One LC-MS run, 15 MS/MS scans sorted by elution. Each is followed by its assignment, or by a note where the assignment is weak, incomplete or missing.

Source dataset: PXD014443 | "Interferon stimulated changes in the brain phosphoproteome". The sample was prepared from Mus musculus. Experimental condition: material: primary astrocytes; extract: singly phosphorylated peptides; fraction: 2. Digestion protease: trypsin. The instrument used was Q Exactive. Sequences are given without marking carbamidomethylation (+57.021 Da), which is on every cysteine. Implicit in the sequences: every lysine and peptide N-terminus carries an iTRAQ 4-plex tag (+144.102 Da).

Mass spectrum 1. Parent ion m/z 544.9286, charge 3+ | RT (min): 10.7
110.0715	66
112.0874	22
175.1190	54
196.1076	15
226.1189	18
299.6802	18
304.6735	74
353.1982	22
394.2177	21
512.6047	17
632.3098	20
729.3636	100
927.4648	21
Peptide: TRHS[+79.9663]PTPQQSNR - 0.75; or T[+79.9663]RHSPTPQQSNR - 0.15
Taxon: Mus musculus
Neutral mass: 1631.764 Da
Labelled peaks under the best match:
175.1190 → y1 +R
632.3098 → y5
729.3636 → y6 +P
927.4648 → y8 +PT
304.6735 → b4-98^2+
353.1982 → b5-98^2+
226.1189 → internal PQ
110.0715 → imm H
112.0874 → imm R-17

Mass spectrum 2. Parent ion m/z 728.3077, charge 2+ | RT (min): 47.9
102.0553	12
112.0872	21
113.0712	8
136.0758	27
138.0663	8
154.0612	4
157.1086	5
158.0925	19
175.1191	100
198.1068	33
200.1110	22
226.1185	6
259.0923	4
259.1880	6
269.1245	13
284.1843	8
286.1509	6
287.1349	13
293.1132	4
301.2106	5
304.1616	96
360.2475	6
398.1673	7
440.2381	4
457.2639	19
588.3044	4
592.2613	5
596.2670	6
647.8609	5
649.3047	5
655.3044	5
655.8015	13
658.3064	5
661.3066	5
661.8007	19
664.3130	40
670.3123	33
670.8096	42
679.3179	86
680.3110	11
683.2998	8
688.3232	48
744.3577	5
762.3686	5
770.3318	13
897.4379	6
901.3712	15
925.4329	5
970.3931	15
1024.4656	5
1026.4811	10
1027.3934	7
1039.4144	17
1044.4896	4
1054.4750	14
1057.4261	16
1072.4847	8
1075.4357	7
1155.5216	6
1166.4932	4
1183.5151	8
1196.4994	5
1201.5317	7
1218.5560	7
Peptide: RSS[+79.9663]MSSYEER - 0.95
Calculated mass: 1454.5983 Da
Cleavages seen: 7 of 9
Taxon: Mus musculus
Neutral mass: 1454.601 Da
Labelled peaks:
175.1191 → y1 +R
304.1616 → y2 +E
596.2670 → y4 +YE
683.2998 → y5 +S
770.3318 → y6 +S
901.3712 → y7 +M
301.2106 → b1 +R
157.1086 → y1-18
158.0925 → y1-17
286.1509 → y2-18
287.1349 → y2-17
970.3931 → y8-98
1057.4261 → y9-98
457.2639 → b3-98
588.3044 → b4-98
762.3686 → b6-98
925.4329 → b7-98
1054.4750 → b8-98
1183.5151 → b9-98
592.2613 → b9-98^2+
360.2475 → a2
679.3179 → prec-98^2+
259.0923 → internal EE
293.1132 → internal YE
102.0553 → imm E
112.0872 → imm R-17
136.0758 → imm Y

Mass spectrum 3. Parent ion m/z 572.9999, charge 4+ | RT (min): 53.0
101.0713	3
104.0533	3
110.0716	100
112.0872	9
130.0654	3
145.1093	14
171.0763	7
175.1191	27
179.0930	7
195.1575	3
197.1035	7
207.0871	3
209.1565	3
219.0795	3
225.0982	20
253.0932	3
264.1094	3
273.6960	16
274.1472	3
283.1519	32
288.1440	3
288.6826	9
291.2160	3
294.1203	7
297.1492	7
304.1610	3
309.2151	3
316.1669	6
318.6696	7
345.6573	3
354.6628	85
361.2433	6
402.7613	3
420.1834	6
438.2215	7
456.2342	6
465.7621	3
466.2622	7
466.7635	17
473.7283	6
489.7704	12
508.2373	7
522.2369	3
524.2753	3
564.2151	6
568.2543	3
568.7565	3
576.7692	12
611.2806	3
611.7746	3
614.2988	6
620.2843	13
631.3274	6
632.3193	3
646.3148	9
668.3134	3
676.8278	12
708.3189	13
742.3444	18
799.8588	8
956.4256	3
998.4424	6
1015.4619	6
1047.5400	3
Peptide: HSSHDMLSHS[+79.9663]WEGNRER - 0.98
Calculated mass: 2287.9664 Da
Cleavages seen: 8 of 16
Taxon: Mus musculus
Neutral mass: 2287.970 Da
Labelled peaks:
175.1191 → y1 +R
304.1610 → y2 +E
631.3274 → y5 +GNR
316.1669 → y5^2+
473.7283 → y7^2+ +WE
456.2342 → b3 +HSS
297.1492 → b4^2+ +H
708.3189 → b5 +D
354.6628 → b5^2+
420.1834 → b6^2+ +M
614.2988 → y5-17
1015.4619 → y8-98
508.2373 → y8-98^2+
576.7692 → y9-98^2+
620.2843 → y10-98^2+
676.8278 → y11-98^2+
799.8588 → y13-98^2+
438.2215 → b3-18
288.1440 → b4-18^2+
345.6573 → b5-18^2+
197.1035 → internal SH-28
207.0871 → internal SH-18
225.0982 → internal SH
253.0932 → internal HD
104.0533 → imm M
110.0716 → imm H
112.0872 → imm R-17
145.1093 → intact tag

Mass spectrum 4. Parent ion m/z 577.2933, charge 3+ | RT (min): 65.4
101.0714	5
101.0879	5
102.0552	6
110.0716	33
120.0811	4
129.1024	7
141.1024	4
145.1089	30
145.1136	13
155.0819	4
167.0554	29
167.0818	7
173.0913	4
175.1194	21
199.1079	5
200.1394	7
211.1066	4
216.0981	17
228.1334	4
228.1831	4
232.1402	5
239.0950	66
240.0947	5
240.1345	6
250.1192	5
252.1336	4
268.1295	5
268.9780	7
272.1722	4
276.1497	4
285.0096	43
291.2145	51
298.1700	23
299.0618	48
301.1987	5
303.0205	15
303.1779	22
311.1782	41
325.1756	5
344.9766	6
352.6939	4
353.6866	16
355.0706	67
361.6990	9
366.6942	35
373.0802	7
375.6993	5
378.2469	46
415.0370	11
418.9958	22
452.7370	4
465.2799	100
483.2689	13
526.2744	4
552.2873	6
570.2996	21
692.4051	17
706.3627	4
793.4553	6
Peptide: SAPTS[+79.9663]PTATNISSK - 0.55; or SAPTSPT[+79.9663]ATNISSK - 0.30; or SAPT[+79.9663]SPTATNISSK - 0.10
Taxon: Mus musculus
Neutral mass: 1728.858 Da
Labelled peaks under the best match:
291.2145 → y1 +K
378.2469 → y2 +S
465.2799 → y3 +S
692.4051 → y5 +NI
793.4553 → y6 +T
483.2689 → y8^2+ +TA
232.1402 → b1 +S
303.1779 → b2 +A
570.2996 → b5-98
145.1089 → intact tag

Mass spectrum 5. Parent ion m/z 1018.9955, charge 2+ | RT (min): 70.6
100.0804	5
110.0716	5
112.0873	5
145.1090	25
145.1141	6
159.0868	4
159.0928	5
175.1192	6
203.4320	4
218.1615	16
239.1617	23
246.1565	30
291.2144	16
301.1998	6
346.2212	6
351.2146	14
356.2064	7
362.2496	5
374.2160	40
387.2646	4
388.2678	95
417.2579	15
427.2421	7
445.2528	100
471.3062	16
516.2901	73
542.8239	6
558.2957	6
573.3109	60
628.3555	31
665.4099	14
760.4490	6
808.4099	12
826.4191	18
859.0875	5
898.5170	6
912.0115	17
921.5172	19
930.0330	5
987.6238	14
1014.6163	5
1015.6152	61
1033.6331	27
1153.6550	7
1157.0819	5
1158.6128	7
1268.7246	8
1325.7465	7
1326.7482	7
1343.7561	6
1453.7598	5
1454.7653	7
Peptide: TQAAGPSS[+79.9663]PPRPPT[+79.9663]PK - 0.90; or TQAAGPS[+79.9663]SPPRPPT[+79.9663]PK - 0.10
Calculated mass: 2035.9737 Da
Cleavages seen: 7 of 15
Taxon: Mus musculus
Neutral mass: 2035.976 Da
Labelled peaks under the best match:
291.2144 → y1 +K
388.2678 → y2 +P
246.1565 → b1 +T
374.2160 → b2 +Q
445.2528 → b3 +A
516.2901 → b4 +A
573.3109 → b5 +G
471.3062 → y3-98
665.4099 → y5-98
1015.6152 → y8-98
356.2064 → b2-18
427.2421 → b3-18
826.4191 → b8-98
218.1615 → a1
346.2212 → a2
417.2579 → a3
351.2146 → internal PPR
112.0873 → imm R-17
145.1090 → intact tag

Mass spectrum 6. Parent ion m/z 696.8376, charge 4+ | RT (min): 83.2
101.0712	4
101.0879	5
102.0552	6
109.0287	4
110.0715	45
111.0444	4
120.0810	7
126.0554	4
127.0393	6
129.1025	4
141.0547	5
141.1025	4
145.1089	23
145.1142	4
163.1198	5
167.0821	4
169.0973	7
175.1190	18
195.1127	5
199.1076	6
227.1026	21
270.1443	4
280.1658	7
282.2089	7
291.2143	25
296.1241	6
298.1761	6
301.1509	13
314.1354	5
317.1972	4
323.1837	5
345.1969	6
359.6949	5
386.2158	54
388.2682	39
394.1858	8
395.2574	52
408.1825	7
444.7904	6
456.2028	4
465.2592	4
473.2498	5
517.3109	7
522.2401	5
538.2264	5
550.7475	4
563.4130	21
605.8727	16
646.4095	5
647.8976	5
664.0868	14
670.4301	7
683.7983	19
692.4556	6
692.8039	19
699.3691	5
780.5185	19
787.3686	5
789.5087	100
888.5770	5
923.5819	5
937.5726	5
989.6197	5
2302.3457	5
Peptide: ATS[+79.9663]PPHLDGTS[+79.9663]NPESTVPEKK - 0.65; or ATS[+79.9663]PPHLDGT[+79.9663]SNPESTVPEKK - 0.30
Taxon: Mus musculus
Neutral mass: 2783.321 Da
Labelled peaks under the best match:
291.2143 → y1 +K
563.4130 → y2 +K
282.2089 → y2^2+
692.4556 → y3 +E
789.5087 → y4 +P
395.2574 → y4^2+
888.5770 → y5 +V
444.7904 → y5^2+
989.6197 → y6 +T
317.1972 → b2 +AT
408.1825 → b6^2+
522.2401 → b8^2+ +LD
550.7475 → b9^2+ +G
386.2158 → b3-98
473.2498 → b8-98^2+
692.8039 → b12-98^2+
456.2028 → a3
195.1127 → internal PP
199.1076 → internal PE-28
227.1026 → internal PE
280.1658 → internal TVP-18
296.1241 → internal PES-18
298.1761 → internal TVP
314.1354 → internal PES
102.0552 → imm E
110.0715 → imm H
145.1089 → intact tag

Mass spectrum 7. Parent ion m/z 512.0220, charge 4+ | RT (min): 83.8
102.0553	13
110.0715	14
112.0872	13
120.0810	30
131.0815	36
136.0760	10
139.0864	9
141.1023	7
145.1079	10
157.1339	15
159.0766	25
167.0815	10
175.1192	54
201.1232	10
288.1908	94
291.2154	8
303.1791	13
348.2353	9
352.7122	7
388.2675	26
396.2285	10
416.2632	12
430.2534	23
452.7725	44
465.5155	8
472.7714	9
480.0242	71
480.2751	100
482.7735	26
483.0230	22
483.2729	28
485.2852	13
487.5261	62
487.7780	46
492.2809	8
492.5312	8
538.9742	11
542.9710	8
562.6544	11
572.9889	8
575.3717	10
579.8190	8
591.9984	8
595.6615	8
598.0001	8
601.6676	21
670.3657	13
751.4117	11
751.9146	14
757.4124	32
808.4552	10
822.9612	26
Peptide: SALS[+79.9663]SSLRDLSEAGKR - 0.50; or SALSSS[+79.9663]LRDLSEAGKR - 0.25; or SALSS[+79.9663]SLRDLSEAGKR - 0.20
Taxon: Mus musculus
Neutral mass: 2044.059 Da
Labelled peaks under the best match:
175.1192 → y1 +R
575.3717 → y4 +AGK
288.1908 → y4^2+
352.7122 → y5^2+ +E
396.2285 → y6^2+ +S
452.7725 → y7^2+ +L
430.2534 → y10^3+ +LRD
303.1791 → b2 +SA
416.2632 → b3 +L
579.8190 → y9-17^2+
822.9612 → y14-98^2+
485.2852 → b4-98
388.2675 → a3
487.5261 → prec-98^4+
102.0553 → imm E
112.0872 → imm R-17
145.1079 → intact tag
487.7780 → prec-98^4+ 13C

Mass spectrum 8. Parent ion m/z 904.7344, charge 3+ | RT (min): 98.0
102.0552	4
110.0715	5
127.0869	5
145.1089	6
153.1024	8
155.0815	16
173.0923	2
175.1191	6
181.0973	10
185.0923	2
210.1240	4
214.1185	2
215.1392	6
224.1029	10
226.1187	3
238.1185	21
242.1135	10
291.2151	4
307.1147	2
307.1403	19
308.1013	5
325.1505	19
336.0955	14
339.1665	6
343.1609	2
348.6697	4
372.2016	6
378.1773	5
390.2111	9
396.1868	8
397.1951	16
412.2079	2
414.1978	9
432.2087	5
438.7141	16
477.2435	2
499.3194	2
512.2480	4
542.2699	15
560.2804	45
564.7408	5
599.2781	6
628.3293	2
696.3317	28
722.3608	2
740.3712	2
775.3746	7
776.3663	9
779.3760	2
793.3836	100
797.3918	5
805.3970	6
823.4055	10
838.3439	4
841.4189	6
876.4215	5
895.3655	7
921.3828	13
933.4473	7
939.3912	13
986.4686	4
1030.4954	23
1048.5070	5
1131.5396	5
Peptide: SGTST[+79.9663]PTTPGSTAITPGT[+79.9663]PPSYSSR - 0.90
Calculated mass: 2711.1850 Da
Cleavages seen: 8 of 24
Taxon: Mus musculus
Neutral mass: 2711.181 Da
Labelled peaks:
175.1191 → y1 +R
512.2480 → y4 +YSS
599.2781 → y5 +S
696.3317 → y6 +P
348.6697 → y6^2+
793.3836 → y7 +P
397.1951 → y7^2+
564.7408 → y10^2+ +PGT[+79.9663]
390.2111 → b3 +SGT
477.2435 → b4 +S
775.3746 → y7-18
876.4215 → y8-98
438.7141 → y8-98^2+
933.4473 → y9-98
1030.4954 → y10-98
1131.5396 → y11-98
372.2016 → b3-18
560.2804 → b5-98
838.3439 → b7-18
939.3912 → b8-18
127.0869 → internal PG-28
155.0815 → internal PG
173.0923 → internal TA
185.0923 → internal PS
215.1392 → internal IT
224.1029 → internal PGS-18
242.1135 → internal PGS
336.0955 → internal PGT[+79.9663]
343.1609 → internal TPGS
414.1978 → internal PGSTA
145.1089 → intact tag

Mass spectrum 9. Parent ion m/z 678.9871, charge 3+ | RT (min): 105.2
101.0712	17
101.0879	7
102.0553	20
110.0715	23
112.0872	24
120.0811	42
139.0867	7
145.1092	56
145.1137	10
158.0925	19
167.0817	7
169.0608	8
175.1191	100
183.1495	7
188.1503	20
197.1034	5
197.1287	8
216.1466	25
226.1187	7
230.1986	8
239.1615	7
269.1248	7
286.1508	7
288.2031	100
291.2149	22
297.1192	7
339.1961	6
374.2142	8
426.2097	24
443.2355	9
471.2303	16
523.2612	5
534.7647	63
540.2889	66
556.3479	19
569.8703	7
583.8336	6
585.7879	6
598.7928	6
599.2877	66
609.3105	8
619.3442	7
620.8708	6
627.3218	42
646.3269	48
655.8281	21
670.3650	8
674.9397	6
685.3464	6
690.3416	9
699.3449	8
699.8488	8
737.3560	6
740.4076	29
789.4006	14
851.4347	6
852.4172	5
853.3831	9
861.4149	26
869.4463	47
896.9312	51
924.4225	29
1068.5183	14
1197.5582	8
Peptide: AFTGREFDELSPS[+79.9663]AQR - 0.98
Calculated mass: 2033.9330 Da
Cleavages seen: 8 of 15
Taxon: Mus musculus
Neutral mass: 2033.939 Da
Labelled peaks:
175.1191 → y1 +R
374.2142 → y3 +AQ
216.1466 → b1 +A
339.1961 → b5^2+
1068.5183 → b8 +EFD
534.7647 → b8^2+
1197.5582 → b9 +E
599.2877 → b9^2+
655.8281 → b10^2+ +L
699.3449 → b11^2+ +S
158.0925 → y1-17
286.1508 → y2-17
443.2355 → y4-98
540.2889 → y5-98
627.3218 → y6-98
740.4076 → y7-98
869.4463 → y8-98
737.3560 → y13-98^2+
861.4149 → y15-98^2+
789.4006 → b6-17
690.3416 → b11-18^2+
188.1503 → a1
646.3269 → prec-98^3+
101.0712 → imm Q
102.0553 → imm E
112.0872 → imm R-17
120.0811 → imm F
145.1092 → intact tag
699.8488 → b11^2+ 13C

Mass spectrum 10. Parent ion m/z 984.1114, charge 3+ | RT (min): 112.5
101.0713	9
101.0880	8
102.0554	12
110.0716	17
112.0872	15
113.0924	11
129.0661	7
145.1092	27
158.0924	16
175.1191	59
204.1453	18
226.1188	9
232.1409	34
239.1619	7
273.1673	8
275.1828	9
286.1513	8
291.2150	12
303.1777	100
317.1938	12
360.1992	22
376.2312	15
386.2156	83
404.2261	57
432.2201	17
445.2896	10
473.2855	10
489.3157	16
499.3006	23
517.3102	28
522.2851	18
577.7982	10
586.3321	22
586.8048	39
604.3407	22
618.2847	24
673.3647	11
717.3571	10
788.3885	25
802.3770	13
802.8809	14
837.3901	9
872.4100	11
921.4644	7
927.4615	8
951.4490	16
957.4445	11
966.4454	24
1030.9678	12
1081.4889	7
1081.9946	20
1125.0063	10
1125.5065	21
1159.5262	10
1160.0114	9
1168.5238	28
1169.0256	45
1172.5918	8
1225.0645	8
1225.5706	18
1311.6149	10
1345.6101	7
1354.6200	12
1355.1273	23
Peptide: SATLSSTESTAS[+79.9663]GMQDEVRAVGEEQR - 0.75; or SATLSSTES[+79.9663]TASGMQDEVRAVGEEQR - 0.15; or SATLSSTEST[+79.9663]ASGMQDEVRAVGEEQR - 0.10
Taxon: Mus musculus
Neutral mass: 2949.312 Da
Labelled peaks under the best match:
175.1191 → y1 +R
432.2201 → y3 +EQ
618.2847 → y5 +GE
717.3571 → y6 +V
788.3885 → y7 +A
522.2851 → y9^2+ +VR
1172.5918 → y10 +E
586.8048 → y10^2+
802.3770 → y14^2+
232.1409 → b1 +S
303.1777 → b2 +A
404.2261 → b3 +T
517.3102 → b4 +L
604.3407 → b5 +S
921.4644 → b8 +STE
158.0924 → y1-17
286.1513 → y2-17
927.4615 → y8-17
577.7982 → y10-18^2+
872.4100 → y16-98^2+
966.4454 → y18-98^2+
1030.9678 → y19-98^2+
1081.4889 → y20-98^2+
1125.0063 → y21-98^2+
1168.5238 → y22-98^2+
1225.0645 → y23-98^2+
386.2156 → b3-18
499.3006 → b4-18
586.3321 → b5-18
673.3647 → b6-18
204.1453 → a1
275.1828 → a2
376.2312 → a3
489.3157 → a4
951.4490 → prec-98^3+
101.0713 → imm Q
102.0554 → imm E
112.0872 → imm R-17
145.1092 → intact tag
802.8809 → y14^2+ 13C
1125.5065 → y21-98^2+ 13C
1169.0256 → y22-98^2+ 13C
1225.5706 → y23-98^2+ 13C

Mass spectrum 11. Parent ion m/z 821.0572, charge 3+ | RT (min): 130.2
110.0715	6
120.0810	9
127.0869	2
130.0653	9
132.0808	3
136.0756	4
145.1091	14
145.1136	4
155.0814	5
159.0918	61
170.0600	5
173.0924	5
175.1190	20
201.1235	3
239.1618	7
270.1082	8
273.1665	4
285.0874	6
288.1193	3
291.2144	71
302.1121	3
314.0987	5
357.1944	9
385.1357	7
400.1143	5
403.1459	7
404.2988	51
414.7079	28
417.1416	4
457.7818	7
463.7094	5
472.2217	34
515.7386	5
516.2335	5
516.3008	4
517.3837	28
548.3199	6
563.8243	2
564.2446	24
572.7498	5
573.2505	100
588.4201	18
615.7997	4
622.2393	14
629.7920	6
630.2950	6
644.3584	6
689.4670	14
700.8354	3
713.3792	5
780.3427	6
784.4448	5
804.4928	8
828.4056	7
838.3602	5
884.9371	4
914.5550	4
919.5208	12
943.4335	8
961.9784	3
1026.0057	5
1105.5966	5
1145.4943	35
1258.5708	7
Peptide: RGTGQS[+79.9663]DDSDIWDDTALIK - 0.99
Calculated mass: 2460.1413 Da
Cleavages seen: 11 of 18
Taxon: Mus musculus
Neutral mass: 2460.150 Da
Labelled peaks:
291.2144 → y1 +K
404.2988 → y2 +I
517.3837 → y3 +L
588.4201 → y4 +A
689.4670 → y5 +T
804.4928 → y6 +D
919.5208 → y7 +D
1105.5966 → y8 +W
516.3008 → b4
644.3584 → b5 +Q
622.2393 → b10^2+
713.3792 → b6-98
357.1944 → b6-98^2+
828.4056 → b7-98
414.7079 → b7-98^2+
943.4335 → b8-98
472.2217 → b8-98^2+
515.7386 → b9-98^2+
1145.4943 → b10-98
573.2505 → b10-98^2+
1258.5708 → b11-98
629.7920 → b11-98^2+
780.3427 → b13-98^2+
155.0814 → internal TA-18
173.0924 → internal TA
270.1082 → internal DTA-18
288.1193 → internal DTA
302.1121 → internal WD
403.1459 → internal DDTA
417.1416 → internal WDD
159.0918 → imm W
145.1091 → intact tag
630.2950 → b11-98^2+ 13C

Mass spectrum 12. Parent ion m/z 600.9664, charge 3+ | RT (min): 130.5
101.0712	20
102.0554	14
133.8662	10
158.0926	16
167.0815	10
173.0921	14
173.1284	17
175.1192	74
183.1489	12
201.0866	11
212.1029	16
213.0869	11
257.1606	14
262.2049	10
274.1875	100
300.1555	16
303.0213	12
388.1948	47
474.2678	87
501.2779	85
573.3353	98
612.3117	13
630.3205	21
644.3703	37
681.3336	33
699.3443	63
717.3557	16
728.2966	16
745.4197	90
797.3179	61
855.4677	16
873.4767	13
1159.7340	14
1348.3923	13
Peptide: SSS[+79.9663]LESLQTAVAEVR - 0.50; or SS[+79.9663]SLESLQTAVAEVR - 0.40; or S[+79.9663]SSLESLQTAVAEVR - 0.10
Taxon: Mus musculus
Neutral mass: 1799.877 Da
Labelled peaks under the best match:
175.1192 → y1 +R
274.1875 → y2 +V
474.2678 → y4 +AE
573.3353 → y5 +V
644.3703 → y6 +A
745.4197 → y7 +T
873.4767 → y8 +Q
728.2966 → b5
158.0926 → y1-17
257.1606 → y2-17
855.4677 → y8-18
388.1948 → b3-98
501.2779 → b4-98
630.3205 → b5-98
717.3557 → b6-98
797.3179 → b6-18
173.0921 → internal TA
201.0866 → internal AE
300.1555 → internal VAE
101.0712 → imm Q
102.0554 → imm E

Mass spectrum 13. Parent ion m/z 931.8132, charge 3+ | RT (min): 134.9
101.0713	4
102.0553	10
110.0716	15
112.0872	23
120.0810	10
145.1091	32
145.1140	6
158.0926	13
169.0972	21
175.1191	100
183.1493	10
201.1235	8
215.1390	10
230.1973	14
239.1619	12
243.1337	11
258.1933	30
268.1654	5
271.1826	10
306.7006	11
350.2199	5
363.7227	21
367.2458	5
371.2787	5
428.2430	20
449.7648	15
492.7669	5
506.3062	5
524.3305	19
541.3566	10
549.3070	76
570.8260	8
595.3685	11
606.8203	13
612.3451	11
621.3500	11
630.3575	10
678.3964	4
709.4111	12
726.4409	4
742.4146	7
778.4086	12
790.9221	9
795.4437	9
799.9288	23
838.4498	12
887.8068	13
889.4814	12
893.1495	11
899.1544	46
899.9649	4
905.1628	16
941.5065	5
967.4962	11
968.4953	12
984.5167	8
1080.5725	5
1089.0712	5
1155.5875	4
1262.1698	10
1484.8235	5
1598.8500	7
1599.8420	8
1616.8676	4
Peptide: LISQRSS[+79.9663]LETLEDIEENAPLRR - 0.40; or LIS[+79.9663]QRSSLETLEDIEENAPLRR - 0.30; or LISQRS[+79.9663]SLETLEDIEENAPLRR - 0.25
Taxon: Mus musculus
Neutral mass: 2792.418 Da
Labelled peaks under the best match:
175.1191 → y1 +R
541.3566 → y4 +PLR
271.1826 → y4^2+
306.7006 → y5^2+ +A
726.4409 → y6 +N
363.7227 → y6^2+
428.2430 → y7^2+ +E
984.5167 → y8 +E
492.7669 → y8^2+
549.3070 → y9^2+ +I
606.8203 → y10^2+ +D
778.4086 → y13^2+ +TLE
258.1933 → b1 +L
371.2787 → b2 +I
158.0926 → y1-17
524.3305 → y4-17
595.3685 → y5-17
709.4111 → y6-17
838.4498 → y7-17
967.4962 → y8-17
1080.5725 → y9-17
449.7648 → b7-98^2+
506.3062 → b8-98^2+
570.8260 → b9-98^2+
621.3500 → b10-98^2+
742.4146 → b12-98^2+
1598.8500 → b13-98
799.9288 → b13-98^2+
230.1973 → a1
899.1544 → prec-98^3+
169.0972 → internal AP
201.1235 → internal IS
215.1390 → internal TL
243.1337 → internal LE
367.2458 → internal PLR
101.0713 → imm Q
102.0553 → imm E
112.0872 → imm R-17
145.1091 → intact tag
968.4953 → y8-17 13C
1599.8420 → b13-98 13C

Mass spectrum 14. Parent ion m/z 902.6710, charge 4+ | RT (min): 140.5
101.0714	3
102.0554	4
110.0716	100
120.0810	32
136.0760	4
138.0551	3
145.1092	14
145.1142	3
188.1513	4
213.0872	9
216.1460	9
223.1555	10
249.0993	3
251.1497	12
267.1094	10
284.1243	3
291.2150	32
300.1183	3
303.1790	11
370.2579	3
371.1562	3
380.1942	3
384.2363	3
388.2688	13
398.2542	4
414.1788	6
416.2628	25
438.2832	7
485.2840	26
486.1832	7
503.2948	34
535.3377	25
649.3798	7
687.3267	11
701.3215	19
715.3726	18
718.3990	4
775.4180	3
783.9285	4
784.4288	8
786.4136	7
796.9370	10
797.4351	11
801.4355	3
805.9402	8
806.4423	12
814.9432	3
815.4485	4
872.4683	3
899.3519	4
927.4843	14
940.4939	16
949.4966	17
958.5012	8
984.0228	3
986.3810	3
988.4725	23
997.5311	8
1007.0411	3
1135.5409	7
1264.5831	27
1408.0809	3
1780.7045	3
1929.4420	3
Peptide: ASLSPDASDFEHIT[+79.9663]ADT[+79.9663]PSRPLSATSNPFK - 0.35; or ASLSPDASDFEHIT[+79.9663]ADTPSRPLS[+79.9663]ATSNPFK - 0.25; or ASLSPDASDFEHIT[+79.9663]ADTPS[+79.9663]RPLSATSNPFK - 0.20; or ASLSPDASDFEHITADTPSRPLSAT[+79.9663]S[+79.9663]NPFK - 0.05
Taxon: Mus musculus
Neutral mass: 3606.655 Da
Labelled peaks under the best match:
291.2150 → y1 +K
438.2832 → y2 +F
535.3377 → y3 +P
649.3798 → y4 +N
216.1460 → b1 +A
303.1790 → b2 +S
416.2628 → b3 +L
503.2948 → b4 +S
715.3726 → b6 +PD
786.4136 → b7 +A
988.4725 → b9 +SD
1135.5409 → b10 +F
1264.5831 → b11 +E
701.3215 → b12^2+ +H
718.3990 → y5-18
814.9432 → y14-98^2+
872.4683 → y15-98^2+
398.2542 → b3-18
485.2840 → b4-18
188.1513 → a1
388.2688 → a3
213.0872 → internal PD
223.1555 → internal HI-28
249.0993 → internal EH-18
251.1497 → internal HI
267.1094 → internal EH
284.1243 → internal PDA
300.1183 → internal SPD
371.1562 → internal SPDA
380.1942 → internal EHI
414.1788 → internal FEH
486.1832 → internal PDASD
102.0554 → imm E
110.0716 → imm H
120.0810 → imm F
145.1092 → intact tag
815.4485 → y14-98^2+ 13C

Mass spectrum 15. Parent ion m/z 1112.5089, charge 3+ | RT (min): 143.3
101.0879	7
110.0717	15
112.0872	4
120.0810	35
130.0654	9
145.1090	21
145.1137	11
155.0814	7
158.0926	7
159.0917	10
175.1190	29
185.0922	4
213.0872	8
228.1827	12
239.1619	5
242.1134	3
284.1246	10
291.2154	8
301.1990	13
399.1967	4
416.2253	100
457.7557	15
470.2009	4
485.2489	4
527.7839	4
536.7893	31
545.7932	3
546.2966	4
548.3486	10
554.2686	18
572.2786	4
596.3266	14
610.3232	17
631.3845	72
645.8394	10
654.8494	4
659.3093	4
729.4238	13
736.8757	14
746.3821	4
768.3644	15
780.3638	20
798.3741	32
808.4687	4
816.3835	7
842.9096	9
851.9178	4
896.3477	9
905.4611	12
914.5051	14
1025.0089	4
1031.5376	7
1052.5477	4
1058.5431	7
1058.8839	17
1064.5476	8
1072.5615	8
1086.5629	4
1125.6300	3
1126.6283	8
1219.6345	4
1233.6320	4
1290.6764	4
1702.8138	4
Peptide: MKT[+79.9663]PADTGFAFPDWAYKPESS[+79.9663]PGSR - 0.98
Calculated mass: 3334.5137 Da
Cleavages seen: 6 of 24
Taxon: Mus musculus
Neutral mass: 3334.505 Da
Labelled peaks:
175.1190 → y1 +R
416.2253 → y4 +PGS
896.3477 → y8
548.3486 → b2 +MK
659.3093 → b9^2+
768.3644 → b11^2+ +AF
158.0926 → y1-17
399.1967 → y4-17
485.2489 → y5-98
572.2786 → y6-98
798.3741 → y8-98
1233.6320 → y10-98
851.9178 → y14-98^2+
631.3845 → b3-98
914.5051 → b6-98
457.7557 → b6-98^2+
1072.5615 → b8-98
536.7893 → b8-98^2+
1219.6345 → b9-98
610.3232 → b9-98^2+
1290.6764 → b10-98
645.8394 → b10-98^2+
155.0814 → internal PG
185.0922 → internal PD-28
213.0872 → internal PD
242.1134 → internal PGS
284.1246 → internal PAD
470.2009 → internal PDWA
905.4611 → internal PDWAYK
112.0872 → imm R-17
120.0810 → imm F
159.0917 → imm W
145.1090 → intact tag